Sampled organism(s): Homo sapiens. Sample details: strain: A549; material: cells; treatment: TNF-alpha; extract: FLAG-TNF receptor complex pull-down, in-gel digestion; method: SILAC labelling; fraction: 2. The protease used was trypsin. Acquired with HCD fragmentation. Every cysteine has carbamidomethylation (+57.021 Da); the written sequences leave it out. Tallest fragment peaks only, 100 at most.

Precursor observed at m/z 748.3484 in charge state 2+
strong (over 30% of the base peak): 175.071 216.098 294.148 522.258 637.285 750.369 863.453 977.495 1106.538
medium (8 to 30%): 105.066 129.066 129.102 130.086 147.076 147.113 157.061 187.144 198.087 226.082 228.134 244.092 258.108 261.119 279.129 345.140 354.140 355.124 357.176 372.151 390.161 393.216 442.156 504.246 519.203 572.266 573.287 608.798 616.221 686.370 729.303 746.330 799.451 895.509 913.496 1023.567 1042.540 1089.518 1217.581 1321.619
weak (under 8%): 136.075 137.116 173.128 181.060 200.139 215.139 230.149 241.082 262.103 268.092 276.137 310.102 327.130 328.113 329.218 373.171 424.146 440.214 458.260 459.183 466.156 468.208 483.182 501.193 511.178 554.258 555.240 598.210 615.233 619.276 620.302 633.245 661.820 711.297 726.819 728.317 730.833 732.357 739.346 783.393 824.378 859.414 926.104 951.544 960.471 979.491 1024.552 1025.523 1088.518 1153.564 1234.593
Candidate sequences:
1. SSSQENLLDEVM(ox)K (99%)
Formula: C60H102N16O26S | Calculated mass: 1494.6872 Da | Error: -3.3 ppm | Backbone bonds with an ion: 11 of 12 | Protein: Girdin (CCDC88A, Q3V6T2) | Location: 1700-1712 | Protein's organism: Homo sapiens | Precursor neutral mass: 1494.682 Da
What each peak is: y1 147.113; y2 294.148; y3 393.216; y4 522.258; y5 637.285; y6 750.369; y7 863.453; y8 977.495; y9 1106.538; y10 1234.593; y11 1321.619; b2 175.071; b3 262.103; b4 390.161; b5 519.203; b6 633.245; b7 746.330; b8 859.414; y1-H2O 129.102; y1-NH3 130.086; y2-CH4SO 230.149; y2-H2O 276.137; y3-CH4SO 329.218; y4-CH4SO 458.260; y4-H2O 504.246; y5-CH4SO 573.287; y5-H2O 619.276; y6-CH4SO 686.370; y6-H2O 732.357; y7-CH4SO 799.451; y8-CH4SO 913.496; y8-NH3 960.471; y9-CH4SO 1042.540; y9-H2O 1088.518; y9-NH3 1089.518; y10-H2O++ 608.798; b2-H2O 157.061; b3-H2O 244.092; b4-H2O 372.151; b5-H2O 501.193; b6-H2O 615.233; b6-NH3 616.221; b7-H2O 728.317; b7-NH3 729.303; a2 147.076; p-H2O++ 739.346; internal SQ-H2O 198.087; internal NL-CO 200.139; internal SQ 216.098; internal NL 228.134; internal QE 258.108; internal SQE-H2O 327.130; internal SQE 345.140; internal ENL 357.176; internal SQEN 459.183